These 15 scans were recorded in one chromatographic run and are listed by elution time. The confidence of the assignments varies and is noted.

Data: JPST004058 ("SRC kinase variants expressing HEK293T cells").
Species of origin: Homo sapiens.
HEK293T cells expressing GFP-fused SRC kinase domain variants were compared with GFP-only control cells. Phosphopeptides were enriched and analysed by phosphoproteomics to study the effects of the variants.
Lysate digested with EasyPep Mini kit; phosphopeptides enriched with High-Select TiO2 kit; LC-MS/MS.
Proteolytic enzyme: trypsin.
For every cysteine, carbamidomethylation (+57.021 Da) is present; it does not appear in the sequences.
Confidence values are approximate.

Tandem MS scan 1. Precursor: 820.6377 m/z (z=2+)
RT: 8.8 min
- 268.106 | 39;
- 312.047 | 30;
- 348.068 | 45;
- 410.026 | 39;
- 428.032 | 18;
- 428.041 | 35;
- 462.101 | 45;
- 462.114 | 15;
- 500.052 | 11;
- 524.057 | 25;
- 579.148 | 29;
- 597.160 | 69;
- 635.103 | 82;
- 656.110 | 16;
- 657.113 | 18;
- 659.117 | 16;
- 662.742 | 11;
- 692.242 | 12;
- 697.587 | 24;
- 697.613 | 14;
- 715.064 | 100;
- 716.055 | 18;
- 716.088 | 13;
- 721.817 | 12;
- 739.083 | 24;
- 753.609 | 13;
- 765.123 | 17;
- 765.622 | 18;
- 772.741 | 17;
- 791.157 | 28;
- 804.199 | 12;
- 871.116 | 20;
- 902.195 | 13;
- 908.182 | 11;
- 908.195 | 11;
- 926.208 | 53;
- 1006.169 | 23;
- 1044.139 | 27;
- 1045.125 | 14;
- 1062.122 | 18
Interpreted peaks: none
Putative IDs: no peptide assigned

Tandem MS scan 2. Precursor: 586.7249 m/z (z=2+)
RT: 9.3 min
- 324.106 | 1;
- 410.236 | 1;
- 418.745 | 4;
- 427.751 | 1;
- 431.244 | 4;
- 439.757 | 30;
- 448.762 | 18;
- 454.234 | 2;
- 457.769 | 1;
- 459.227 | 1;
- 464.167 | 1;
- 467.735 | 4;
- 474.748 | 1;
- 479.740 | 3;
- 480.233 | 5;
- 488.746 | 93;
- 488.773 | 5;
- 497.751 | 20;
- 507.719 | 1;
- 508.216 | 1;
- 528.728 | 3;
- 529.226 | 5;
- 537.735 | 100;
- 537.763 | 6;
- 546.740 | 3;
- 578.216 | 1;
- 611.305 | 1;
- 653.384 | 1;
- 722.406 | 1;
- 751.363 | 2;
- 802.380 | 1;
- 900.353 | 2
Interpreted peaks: none
Putative IDs: not identified

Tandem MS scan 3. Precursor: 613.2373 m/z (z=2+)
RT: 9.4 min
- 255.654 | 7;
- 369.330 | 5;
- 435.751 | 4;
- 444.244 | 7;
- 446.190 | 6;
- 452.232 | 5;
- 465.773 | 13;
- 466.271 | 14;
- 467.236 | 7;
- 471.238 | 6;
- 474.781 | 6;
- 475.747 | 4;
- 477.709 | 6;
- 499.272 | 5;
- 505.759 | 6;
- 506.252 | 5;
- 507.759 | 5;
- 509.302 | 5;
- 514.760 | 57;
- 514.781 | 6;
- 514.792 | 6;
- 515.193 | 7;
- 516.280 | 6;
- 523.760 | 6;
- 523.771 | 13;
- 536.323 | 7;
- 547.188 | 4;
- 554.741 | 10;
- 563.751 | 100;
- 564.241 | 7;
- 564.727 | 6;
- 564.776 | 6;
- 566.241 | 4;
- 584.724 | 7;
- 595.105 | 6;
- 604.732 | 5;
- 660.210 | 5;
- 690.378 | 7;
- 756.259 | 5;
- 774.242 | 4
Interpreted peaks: none
Putative IDs: unidentified

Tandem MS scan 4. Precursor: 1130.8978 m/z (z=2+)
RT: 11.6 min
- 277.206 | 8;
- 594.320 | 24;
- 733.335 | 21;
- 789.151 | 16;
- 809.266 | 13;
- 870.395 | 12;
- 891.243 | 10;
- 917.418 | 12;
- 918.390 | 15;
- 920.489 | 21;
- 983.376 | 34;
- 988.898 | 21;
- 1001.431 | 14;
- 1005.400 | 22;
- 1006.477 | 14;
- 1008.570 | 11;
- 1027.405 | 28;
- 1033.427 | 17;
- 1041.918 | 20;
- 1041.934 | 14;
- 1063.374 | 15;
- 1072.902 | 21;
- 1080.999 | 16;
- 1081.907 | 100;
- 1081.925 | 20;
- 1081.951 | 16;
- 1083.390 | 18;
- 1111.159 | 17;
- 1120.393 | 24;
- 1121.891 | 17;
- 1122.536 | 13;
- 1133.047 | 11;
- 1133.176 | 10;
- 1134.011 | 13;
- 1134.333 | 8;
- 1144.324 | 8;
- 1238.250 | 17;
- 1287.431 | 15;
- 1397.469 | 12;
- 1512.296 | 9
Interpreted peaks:
891.243	b7
1081.907	prec-H3PO4++
1121.891	prec-H2O++
Putative IDs:
- T[+79.9663]CAESDFVCNNGQCVPS[+79.9663]R, probability 25%
- TCAES[+79.9663]DFVCNNGQCVPS[+79.9663]R, probability 15%
- something else, probability 60%

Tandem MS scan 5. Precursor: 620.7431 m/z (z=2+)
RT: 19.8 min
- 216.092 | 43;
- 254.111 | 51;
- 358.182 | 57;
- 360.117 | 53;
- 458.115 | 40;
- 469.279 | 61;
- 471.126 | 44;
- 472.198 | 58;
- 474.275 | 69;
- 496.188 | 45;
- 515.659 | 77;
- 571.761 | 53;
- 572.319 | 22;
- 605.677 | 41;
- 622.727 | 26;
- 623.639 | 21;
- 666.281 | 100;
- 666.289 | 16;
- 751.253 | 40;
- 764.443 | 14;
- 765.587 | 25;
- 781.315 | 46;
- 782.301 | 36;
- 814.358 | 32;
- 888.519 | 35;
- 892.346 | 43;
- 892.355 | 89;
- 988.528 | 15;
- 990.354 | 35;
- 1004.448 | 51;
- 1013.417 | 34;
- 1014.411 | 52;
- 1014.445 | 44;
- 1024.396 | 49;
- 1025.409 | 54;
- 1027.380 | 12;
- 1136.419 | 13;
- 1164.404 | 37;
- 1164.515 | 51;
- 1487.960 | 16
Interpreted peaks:
571.761	prec-H3PO4++
666.289	y4
781.315	y5
892.346	y6-H2O
1024.396	y7
1136.419	y8-NH3
Putative IDs:
- SENEDIY[+79.9663]YK, probability 45%
- SENEDIYY[+79.9663]K, probability 40%
- something else, probability 15%

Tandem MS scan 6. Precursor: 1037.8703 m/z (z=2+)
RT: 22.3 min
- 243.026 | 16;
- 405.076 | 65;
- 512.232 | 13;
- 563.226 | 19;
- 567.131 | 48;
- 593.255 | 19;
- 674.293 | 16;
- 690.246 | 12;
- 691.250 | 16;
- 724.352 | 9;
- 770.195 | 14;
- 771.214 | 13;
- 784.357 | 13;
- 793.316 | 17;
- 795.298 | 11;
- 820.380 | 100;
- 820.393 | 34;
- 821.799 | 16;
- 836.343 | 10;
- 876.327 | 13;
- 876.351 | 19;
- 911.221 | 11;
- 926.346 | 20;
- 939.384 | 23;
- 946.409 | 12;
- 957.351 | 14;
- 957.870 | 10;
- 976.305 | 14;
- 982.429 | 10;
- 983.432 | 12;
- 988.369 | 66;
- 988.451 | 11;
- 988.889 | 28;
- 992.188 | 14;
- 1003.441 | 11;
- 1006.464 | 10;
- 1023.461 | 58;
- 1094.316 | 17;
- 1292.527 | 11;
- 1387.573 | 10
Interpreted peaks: none
Putative IDs: unidentified

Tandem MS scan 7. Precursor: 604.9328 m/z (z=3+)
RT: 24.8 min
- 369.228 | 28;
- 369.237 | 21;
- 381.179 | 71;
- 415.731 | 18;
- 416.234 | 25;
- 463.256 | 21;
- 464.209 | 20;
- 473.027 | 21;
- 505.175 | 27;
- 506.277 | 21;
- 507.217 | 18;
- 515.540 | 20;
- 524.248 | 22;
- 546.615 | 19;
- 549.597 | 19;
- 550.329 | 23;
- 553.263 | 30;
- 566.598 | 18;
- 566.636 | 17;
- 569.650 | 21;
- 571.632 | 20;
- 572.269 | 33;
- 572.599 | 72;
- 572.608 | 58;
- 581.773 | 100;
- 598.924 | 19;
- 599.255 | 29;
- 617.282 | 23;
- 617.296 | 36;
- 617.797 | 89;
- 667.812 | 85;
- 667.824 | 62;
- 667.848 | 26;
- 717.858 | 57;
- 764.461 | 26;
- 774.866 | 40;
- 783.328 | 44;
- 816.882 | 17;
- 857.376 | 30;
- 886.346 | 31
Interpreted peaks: none
Putative IDs: no confident match

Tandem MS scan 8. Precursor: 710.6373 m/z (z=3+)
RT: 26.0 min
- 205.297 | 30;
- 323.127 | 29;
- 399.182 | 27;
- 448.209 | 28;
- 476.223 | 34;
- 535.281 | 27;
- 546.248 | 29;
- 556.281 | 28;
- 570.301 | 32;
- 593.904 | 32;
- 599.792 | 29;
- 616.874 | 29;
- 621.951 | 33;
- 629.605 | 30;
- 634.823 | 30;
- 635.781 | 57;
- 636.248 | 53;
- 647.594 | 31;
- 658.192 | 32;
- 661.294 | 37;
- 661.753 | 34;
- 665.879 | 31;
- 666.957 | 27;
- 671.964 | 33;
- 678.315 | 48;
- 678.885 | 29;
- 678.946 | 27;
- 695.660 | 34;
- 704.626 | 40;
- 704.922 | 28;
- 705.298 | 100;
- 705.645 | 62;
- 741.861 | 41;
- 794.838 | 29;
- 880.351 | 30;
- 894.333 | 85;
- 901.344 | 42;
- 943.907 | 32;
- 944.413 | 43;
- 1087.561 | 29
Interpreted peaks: none
Putative IDs: unknown

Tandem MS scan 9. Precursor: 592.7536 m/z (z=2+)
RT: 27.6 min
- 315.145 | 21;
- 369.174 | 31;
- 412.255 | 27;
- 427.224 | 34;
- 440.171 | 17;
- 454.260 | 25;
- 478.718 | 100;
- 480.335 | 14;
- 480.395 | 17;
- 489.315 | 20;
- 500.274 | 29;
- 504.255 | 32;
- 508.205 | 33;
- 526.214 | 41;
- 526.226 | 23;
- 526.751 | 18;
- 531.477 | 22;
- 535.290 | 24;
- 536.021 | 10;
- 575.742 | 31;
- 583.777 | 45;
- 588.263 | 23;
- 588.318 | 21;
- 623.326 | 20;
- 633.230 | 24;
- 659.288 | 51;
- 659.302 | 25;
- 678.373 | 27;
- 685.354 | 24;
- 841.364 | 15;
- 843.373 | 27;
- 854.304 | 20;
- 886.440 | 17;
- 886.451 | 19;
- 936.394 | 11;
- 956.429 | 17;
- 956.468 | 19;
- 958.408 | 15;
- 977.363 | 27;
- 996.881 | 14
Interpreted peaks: none
Putative IDs: unassigned

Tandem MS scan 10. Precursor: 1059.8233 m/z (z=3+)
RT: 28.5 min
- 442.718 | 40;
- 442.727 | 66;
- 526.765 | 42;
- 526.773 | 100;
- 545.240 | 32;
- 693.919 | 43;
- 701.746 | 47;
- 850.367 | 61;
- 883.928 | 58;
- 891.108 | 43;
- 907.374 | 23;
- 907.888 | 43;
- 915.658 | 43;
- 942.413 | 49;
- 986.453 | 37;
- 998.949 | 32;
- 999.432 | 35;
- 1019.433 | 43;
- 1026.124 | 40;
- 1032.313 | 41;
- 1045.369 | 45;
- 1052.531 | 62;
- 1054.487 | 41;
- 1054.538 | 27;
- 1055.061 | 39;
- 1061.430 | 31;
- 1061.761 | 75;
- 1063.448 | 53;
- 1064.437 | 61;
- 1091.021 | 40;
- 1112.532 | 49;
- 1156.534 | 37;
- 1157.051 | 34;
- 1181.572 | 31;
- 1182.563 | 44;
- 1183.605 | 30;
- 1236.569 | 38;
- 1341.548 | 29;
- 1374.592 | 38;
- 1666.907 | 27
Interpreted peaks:
442.727	y9++
526.773	y11++
850.367	b9-NH3
883.928	y19++
907.374	b10-NH3
1052.531	y11
1181.572	y12
Putative IDs:
- GEGESPPVNGTDEAAGATGDAIEPAPPSQGAEAK, probability 60%
- something else, probability 40%

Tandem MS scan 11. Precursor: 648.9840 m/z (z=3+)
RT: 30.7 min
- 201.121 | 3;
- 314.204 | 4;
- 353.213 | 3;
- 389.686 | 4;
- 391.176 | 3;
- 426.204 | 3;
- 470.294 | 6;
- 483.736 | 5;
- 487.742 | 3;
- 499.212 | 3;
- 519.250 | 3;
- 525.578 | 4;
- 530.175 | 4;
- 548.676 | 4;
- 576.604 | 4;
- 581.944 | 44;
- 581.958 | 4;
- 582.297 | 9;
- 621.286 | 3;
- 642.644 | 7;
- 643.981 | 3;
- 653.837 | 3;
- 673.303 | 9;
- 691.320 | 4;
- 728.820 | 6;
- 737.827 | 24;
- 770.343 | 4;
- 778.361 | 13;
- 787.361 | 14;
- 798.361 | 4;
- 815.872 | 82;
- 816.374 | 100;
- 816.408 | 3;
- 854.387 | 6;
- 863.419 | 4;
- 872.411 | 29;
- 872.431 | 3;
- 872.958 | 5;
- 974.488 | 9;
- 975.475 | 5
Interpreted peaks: none
Putative IDs: unidentified

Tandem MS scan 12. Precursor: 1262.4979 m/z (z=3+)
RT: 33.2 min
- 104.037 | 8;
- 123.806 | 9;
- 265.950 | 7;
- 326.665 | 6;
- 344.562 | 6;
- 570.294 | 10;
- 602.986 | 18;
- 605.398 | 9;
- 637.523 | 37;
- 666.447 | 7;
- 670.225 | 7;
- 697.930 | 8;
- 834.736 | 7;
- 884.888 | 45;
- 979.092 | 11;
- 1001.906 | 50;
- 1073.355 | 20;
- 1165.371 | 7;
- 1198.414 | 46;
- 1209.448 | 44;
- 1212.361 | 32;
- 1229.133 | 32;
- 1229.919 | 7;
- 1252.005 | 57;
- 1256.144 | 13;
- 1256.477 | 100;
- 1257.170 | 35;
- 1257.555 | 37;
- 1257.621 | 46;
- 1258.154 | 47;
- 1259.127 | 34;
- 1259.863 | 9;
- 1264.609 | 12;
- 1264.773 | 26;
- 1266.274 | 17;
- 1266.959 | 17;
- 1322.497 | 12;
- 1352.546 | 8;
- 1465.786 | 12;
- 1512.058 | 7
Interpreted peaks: none
Putative IDs: no reliable match

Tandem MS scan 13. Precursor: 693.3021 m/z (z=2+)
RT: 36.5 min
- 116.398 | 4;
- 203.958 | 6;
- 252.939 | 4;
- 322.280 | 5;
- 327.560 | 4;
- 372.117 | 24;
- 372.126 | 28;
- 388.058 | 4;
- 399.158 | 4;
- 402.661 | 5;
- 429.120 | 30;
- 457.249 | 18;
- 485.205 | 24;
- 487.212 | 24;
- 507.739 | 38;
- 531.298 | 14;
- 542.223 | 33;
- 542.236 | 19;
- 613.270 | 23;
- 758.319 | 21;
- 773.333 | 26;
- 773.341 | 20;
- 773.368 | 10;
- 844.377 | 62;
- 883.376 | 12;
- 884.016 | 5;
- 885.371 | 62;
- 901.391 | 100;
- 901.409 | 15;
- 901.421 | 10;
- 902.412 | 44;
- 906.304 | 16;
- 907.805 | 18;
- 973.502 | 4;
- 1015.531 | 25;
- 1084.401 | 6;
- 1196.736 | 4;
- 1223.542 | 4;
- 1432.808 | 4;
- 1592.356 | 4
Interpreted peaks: none
Putative IDs: no confident match

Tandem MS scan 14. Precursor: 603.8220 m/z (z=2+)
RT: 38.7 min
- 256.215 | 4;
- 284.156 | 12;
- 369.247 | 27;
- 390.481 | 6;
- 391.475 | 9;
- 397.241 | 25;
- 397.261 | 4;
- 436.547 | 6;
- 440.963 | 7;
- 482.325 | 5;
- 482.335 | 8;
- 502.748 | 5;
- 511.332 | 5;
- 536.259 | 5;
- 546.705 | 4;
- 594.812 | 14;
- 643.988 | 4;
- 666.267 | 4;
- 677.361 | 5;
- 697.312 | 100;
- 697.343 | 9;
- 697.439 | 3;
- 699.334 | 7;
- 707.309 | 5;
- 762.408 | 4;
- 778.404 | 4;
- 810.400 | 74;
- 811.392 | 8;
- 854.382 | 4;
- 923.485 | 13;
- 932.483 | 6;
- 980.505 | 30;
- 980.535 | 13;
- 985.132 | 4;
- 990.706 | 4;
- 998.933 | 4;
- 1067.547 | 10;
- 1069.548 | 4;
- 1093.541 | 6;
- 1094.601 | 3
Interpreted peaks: none
Putative IDs: unidentified

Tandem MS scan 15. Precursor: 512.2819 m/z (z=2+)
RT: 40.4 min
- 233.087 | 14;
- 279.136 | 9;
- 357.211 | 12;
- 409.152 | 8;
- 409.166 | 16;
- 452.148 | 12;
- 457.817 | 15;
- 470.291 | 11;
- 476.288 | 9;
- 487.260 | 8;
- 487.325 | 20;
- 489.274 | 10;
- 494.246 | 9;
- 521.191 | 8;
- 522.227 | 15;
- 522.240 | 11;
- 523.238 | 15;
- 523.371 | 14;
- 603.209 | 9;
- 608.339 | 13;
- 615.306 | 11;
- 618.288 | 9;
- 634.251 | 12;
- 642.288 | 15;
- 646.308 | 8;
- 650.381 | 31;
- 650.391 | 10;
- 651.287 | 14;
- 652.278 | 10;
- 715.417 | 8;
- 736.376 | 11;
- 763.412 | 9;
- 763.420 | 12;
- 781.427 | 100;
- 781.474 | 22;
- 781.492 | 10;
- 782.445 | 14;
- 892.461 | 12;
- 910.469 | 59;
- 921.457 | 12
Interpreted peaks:
409.152	int. MYN
470.291	y4-NH3
487.325	y4
522.240	int. MYNI
634.251	b5-NH3
650.391	y5
651.287	b5
781.427	y6
892.461	y7-H2O
910.469	y7
Putative IDs:
- LEMYNILK, probability 98%
Mass error: +2.1 ppm